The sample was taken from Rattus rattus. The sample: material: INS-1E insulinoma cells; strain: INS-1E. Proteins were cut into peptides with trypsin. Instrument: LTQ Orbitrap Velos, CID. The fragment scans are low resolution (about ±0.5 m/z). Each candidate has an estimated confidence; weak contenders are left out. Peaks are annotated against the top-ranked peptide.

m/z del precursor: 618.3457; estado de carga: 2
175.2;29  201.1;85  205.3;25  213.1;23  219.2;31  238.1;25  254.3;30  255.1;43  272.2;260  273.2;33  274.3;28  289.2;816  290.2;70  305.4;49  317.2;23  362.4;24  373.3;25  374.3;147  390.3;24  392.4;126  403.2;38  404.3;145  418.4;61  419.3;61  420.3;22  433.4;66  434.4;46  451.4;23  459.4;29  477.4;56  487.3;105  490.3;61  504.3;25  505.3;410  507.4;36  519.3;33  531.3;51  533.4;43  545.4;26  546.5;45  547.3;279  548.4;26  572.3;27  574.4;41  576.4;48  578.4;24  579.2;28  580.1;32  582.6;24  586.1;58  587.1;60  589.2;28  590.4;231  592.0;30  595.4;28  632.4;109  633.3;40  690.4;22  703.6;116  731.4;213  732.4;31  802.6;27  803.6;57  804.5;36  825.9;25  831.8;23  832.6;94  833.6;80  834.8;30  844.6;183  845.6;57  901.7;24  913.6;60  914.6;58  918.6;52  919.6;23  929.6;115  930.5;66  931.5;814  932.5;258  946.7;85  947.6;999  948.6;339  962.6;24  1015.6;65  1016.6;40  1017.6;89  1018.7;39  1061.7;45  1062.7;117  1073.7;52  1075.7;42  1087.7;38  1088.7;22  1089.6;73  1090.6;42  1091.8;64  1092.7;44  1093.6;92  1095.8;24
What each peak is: y1 at 175.2 | y2-NH3 at 272.2 | y2 at 289.2 | b1 at 392.4 | y3 at 404.3 | a2 at 477.4 | b2-H2O at 487.3 | b2 at 505.3 | y4 at 533.4 | a3 at 576.4 | y5 at 632.4 | y5 13C at 633.3 | b4 at 703.6 | y6 at 731.4 | y6 13C at 732.4 | b5 at 832.6 | y7 at 844.6 | y7 13C at 845.6 | b6-H2O at 929.6 | b6-H2O 13C at 930.5 | b6 at 947.6 | b6 13C at 948.6 | b7 at 1061.7
Proposed peptides:
* [+304.2054]-SIVVEDNR, 0.99
Chemical formula: C45[13C]7H90N15[15N]O18
Calculated mass: 1234.6824 Da
Explained intensity: 48%
Bond coverage: 7 of 7
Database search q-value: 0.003
Source protein: Mitochondrial import inner membrane translocase subunit Tim21 (Timm21, Q5U2X7)